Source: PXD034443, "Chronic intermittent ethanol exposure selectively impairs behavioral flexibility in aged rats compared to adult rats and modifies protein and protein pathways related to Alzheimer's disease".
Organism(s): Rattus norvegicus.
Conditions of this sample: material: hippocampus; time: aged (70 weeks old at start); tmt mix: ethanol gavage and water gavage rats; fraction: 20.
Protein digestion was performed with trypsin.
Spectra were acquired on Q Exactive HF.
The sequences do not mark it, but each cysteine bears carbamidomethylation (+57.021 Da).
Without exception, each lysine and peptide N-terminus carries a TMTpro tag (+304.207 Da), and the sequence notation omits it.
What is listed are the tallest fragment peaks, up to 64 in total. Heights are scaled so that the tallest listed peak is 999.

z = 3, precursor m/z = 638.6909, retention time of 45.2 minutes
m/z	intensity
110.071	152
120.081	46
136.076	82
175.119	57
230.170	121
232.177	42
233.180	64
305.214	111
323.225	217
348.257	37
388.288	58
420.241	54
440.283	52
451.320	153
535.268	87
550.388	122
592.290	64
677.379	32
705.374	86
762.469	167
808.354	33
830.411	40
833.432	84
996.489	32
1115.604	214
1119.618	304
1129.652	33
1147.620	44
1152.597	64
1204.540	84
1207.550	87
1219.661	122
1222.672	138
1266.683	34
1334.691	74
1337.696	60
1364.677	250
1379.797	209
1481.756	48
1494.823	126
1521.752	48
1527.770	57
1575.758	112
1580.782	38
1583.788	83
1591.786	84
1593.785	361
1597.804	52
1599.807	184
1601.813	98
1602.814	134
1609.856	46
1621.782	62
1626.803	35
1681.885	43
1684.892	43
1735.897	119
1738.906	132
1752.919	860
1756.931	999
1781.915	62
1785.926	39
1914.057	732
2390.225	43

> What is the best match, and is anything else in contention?
1. DDGLQYRPDVK, 99%

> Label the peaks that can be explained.
immonium Y 136.076, intact tag 305.214, b1 420.241, y1 451.320, b2 535.268, y2 550.388, b3 592.290, a4 677.379, b4 705.374, y4 762.469, b5 833.432, b6 996.489, b7 1152.597, b9 1364.677, y9 1379.797, y10 1494.823, prec 1914.057

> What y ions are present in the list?
y1, y2, y4, y9 and y10.